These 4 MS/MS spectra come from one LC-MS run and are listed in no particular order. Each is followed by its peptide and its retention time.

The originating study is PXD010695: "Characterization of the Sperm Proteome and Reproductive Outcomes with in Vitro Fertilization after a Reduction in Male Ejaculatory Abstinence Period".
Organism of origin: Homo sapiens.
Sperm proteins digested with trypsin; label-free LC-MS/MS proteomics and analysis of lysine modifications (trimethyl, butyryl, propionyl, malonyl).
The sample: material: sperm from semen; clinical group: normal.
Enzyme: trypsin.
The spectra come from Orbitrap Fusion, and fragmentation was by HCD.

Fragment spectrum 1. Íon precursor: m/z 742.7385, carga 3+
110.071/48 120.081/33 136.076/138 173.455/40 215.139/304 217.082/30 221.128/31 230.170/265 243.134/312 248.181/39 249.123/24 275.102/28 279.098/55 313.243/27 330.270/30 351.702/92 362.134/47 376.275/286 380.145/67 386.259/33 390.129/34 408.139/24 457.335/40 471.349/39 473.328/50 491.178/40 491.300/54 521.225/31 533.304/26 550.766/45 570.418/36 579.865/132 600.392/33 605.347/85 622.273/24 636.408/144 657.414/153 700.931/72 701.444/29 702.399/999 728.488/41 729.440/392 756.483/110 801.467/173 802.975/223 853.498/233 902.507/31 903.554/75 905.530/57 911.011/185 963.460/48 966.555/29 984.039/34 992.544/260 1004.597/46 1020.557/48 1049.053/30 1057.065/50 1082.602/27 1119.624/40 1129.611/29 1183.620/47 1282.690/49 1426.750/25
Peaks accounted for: y1 +K[TMT6plex] = 376.275, y2 +D = 491.300, y3 +N = 605.347, y4 +P = 702.399, y4²⁺ = 351.702, y5 +V = 801.467, y6²⁺ +K[TMT6plex] = 579.865, y7²⁺ +L = 636.408, y8²⁺ +E = 700.931, y9²⁺ +G = 729.440, y10²⁺ +F = 802.975, y11²⁺ +T = 853.498, y12²⁺ +D = 911.011, y13²⁺ +Y = 992.544, y14²⁺ +E = 1057.065, b2 +IE = 243.134, b4 +YD = 521.225, b5 +T = 622.273, y13-NH3²⁺ = 984.039, a2 = 215.139, int(DT) = 217.082, int(TF-CO) = 221.128, int(TF) = 249.123, int(YD) = 279.098, int(YDT-H2O) = 362.134, int(YDT) = 380.145, int(EYD-H2O) = 390.129, int(EYD) = 408.139, int(K[TMT6plex]V) = 457.335, int(LK[TMT6plex]) = 471.349, int(LK[TMT6plex]V) = 570.418, int(ELK[TMT6plex]) = 600.392, int(GELK[TMT6plex]) = 657.414, immonium F = 120.081, immonium Y = 136.076, tag ion = 230.170
Assignment: IEYDTFGELK[TMT6plex]VPNDK[TMT6plex]
Match confidence: 99%
Eluted at 25.5 min

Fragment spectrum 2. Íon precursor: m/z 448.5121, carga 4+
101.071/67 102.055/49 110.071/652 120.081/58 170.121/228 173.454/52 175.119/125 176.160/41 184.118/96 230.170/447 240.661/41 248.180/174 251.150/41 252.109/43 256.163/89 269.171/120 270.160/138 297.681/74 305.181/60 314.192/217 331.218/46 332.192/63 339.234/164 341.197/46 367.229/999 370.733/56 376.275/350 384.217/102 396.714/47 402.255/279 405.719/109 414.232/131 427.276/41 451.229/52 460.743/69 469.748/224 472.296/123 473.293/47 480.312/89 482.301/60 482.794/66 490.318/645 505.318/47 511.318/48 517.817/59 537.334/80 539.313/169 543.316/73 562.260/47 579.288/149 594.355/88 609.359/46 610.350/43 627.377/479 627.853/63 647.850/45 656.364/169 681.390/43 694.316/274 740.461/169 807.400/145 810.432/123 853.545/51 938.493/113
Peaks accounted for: y1 +K[TMT6plex] = 376.275, y2 +N = 490.318, y3 +H = 627.377, y3²⁺ = 314.192, y4 +L = 740.461, y4²⁺ = 370.733, y5 +L = 853.545, y5²⁺ = 427.276, y9²⁺ = 627.853, y10²⁺ +G = 656.364, b1 +[TMT6plex]-H = 367.229, b1²⁺ = 184.118, b2 +L = 480.312, b2²⁺ = 240.661, b3 +G = 537.334, b3²⁺ = 269.171, b4 +G = 594.355, b4²⁺ = 297.681, b5 +S = 681.390, b5²⁺ = 341.197, b6 +Q[Deamidated] = 810.432, b6²⁺ = 405.719, b7 +Q = 938.493, b7²⁺ = 469.748, y2-NH3 = 473.293, y3-NH3 = 610.350, y6-NH3²⁺ = 482.794, y10-NH3²⁺ = 647.850, b5-H2O²⁺ = 332.192, b6-H2O²⁺ = 396.714, b7-H2O²⁺ = 460.743, a1 = 339.234, int(LH) = 251.150, int(HN) = 252.109, immonium Q = 101.071, immonium H = 110.071, tag ion = 230.170
Assignment: [TMT6plex]-HLGGSQ[Deamidated]QLLHNK[TMT6plex]
Match confidence: 98%
Eluted at 16.5 min

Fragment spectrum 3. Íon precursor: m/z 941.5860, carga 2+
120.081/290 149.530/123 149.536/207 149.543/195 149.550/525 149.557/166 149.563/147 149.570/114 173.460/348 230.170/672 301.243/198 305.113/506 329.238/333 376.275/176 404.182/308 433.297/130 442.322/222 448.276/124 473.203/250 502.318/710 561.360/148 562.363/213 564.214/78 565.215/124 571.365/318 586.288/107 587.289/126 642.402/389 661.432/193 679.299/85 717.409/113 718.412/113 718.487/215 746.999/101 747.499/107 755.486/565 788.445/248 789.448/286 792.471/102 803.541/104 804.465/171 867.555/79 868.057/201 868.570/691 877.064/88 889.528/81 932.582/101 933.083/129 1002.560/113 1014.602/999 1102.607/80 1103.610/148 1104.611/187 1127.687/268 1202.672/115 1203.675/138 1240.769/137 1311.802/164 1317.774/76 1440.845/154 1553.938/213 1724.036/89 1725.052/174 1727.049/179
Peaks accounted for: y5 = 804.465, y7 +PL = 1014.602, y8 +L = 1127.687, y9 +L = 1240.769, y10 +A = 1311.802, y11 +E = 1440.845, y12 +L = 1553.938, b1 +[TMT6plex]-V = 329.238, b2 +L = 442.322, b3 +E = 571.365, b4 +A = 642.402, b5 +L = 755.486, b6 +L = 868.570, b9²⁺ +PLK[TMT6plex] = 718.487, b10²⁺ +G = 746.999, b11²⁺ +L = 803.541, b12²⁺ +E = 868.057, a1 = 301.243, precursor-H2O²⁺ = 932.582, int(PLK[TMT6plex]GLE) = 867.555, tag ion = 230.170, b10²⁺ M+1 = 747.499, precursor-H2O²⁺ M+1 = 933.083
Assignment: [TMT6plex]-VLEALLPLK[TMT6plex]GLEE
Match confidence: 99%
Eluted at 36.2 min

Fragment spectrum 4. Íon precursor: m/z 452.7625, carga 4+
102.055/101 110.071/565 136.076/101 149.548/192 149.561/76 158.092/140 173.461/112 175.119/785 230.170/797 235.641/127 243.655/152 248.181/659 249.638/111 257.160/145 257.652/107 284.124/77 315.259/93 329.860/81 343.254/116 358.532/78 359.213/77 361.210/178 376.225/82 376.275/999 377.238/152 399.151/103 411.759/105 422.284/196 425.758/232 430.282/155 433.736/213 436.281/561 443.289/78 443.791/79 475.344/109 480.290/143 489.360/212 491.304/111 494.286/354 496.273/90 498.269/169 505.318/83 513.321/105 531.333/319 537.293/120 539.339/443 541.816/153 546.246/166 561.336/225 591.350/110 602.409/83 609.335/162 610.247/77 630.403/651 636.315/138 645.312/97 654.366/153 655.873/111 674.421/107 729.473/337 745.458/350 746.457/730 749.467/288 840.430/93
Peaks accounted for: y1 +K[TMT6plex] = 376.275, y2 +Y = 539.339, y3 +N[Deamidated] = 654.366, y5 +GE = 840.430, b1 +[TMT6plex]-F = 377.238, b2²⁺ +H = 257.652, b3²⁺ +K[TMT6plex] = 436.281, b5²⁺ +PG = 513.321, int(PGE) = 284.124, int(PGEN[Deamidated]) = 399.151, immonium E = 102.055, immonium H = 110.071, immonium Y = 136.076, tag ion = 230.170
Assignment: [TMT6plex]-FHK[TMT6plex]PGEN[Deamidated]YK[TMT6plex]
Match confidence: 99%
Eluted at 17.2 min